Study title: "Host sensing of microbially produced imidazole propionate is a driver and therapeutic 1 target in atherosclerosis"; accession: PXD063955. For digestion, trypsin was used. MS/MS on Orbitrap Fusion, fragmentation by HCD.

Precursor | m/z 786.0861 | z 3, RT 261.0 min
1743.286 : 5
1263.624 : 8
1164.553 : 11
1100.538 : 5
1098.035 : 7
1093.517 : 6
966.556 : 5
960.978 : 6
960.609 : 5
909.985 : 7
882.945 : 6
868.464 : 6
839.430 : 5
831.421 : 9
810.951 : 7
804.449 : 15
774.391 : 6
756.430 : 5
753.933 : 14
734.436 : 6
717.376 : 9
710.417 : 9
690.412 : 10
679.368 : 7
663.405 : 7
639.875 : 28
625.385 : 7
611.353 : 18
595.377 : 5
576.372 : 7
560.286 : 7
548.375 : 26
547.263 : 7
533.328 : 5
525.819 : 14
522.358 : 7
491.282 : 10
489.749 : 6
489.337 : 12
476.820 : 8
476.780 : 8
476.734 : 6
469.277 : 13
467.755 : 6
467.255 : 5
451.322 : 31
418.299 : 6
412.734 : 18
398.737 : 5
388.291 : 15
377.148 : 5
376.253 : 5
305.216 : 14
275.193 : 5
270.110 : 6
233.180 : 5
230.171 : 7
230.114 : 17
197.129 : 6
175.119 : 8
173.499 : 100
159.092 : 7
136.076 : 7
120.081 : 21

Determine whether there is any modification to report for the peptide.
Yes. Modification entry: a TMTpro tag on the N-terminus, carbamidomethylation on C16 and a TMTpro tag on K17.

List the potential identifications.
(tmtpro)-DAPEGGFDAVLQAAVC(cam)K(tmtpro), probability 99%

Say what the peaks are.
imm F (120.081) | cleaved tag (305.216) | GGFD internal (377.148) | y1 (451.322) | b2 (491.282) | y2 (611.353) | y3 (710.417) | b4 (717.376) | b5 (774.391) | b6 (831.421) | b8 (1093.517) | b9 (1164.553) | b10 (1263.624)

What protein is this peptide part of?
Integrin beta-5 (Itgb5, O70309), residues 244 to 260.

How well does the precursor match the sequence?
Referenced to the computed m/z of 786.0869, the error is -1.1 ppm.

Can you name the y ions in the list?
y1, y2 and y3.

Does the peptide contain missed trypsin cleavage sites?
None.